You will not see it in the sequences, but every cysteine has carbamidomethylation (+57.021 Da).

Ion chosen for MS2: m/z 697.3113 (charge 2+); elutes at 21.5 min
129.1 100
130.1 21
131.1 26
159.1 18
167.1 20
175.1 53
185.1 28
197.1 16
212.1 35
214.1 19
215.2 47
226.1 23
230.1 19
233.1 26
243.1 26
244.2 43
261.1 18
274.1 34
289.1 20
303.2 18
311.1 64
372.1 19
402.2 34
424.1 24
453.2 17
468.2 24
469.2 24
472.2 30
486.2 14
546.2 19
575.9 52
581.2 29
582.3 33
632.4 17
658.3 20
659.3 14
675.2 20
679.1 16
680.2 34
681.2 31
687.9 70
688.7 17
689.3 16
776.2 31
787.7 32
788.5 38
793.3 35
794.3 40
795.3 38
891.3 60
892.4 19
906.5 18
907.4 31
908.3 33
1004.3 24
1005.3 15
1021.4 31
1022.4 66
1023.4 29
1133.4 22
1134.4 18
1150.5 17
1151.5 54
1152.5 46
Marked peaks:
mz,ion
175.1,y1
546.2,y4
675.2,y5
776.2,y6
891.3,y7
1004.3,y8
1133.4,y9
261.1,b2
658.3,y5-NH3
243.1,b2-H2O
372.1,b3-H2O
233.1,a2
687.9,parent-H2O++
892.4,y7 iso1
1005.3,y8 iso1
1134.4,y9 iso1
Proposed peptides:
* EMELDTEELER: 90%
PTMs: none | Elemental formula: C56H92N14O25S | Calculated monoisotopic mass: 1392.6079 Da | Mass error: +0.1 ppm | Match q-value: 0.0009 | Source protein: Symplekin (Sym, Q8MSU4) | Species: Drosophila melanogaster | Measured neutral mass: 1392.608 Da

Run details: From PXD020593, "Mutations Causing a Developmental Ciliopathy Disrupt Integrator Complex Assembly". The study covers Drosophila melanogaster and Homo sapiens. Recorded for this sample: strain: S2. Protease for the digest: trypsin. Instrument: Orbitrap Fusion. Fragment m/z values are accurate only to about 0.5.